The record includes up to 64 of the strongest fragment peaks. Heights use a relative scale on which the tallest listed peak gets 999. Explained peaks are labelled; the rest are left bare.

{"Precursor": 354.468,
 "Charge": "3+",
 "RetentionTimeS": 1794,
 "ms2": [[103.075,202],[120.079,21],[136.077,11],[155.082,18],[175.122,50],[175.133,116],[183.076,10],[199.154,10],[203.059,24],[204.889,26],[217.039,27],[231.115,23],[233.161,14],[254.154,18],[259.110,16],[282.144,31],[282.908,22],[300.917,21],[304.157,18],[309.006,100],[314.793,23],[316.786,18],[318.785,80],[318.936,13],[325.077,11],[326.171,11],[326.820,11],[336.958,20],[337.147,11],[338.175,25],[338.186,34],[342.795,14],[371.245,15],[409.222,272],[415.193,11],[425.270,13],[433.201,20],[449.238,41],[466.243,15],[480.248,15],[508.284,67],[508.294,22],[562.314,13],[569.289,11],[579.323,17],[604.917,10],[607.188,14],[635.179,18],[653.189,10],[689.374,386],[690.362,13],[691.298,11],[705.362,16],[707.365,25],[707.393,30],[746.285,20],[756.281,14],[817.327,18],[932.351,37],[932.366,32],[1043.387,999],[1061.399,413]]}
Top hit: unassigned

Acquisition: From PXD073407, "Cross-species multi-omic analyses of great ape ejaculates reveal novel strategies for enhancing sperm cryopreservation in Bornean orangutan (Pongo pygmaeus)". Species in the dataset: Pan troglodytes and Pongo pygmaeus. Sample details: material: sperm cells. Digestion protease: trypsin. MS/MS acquired on Orbitrap Fusion.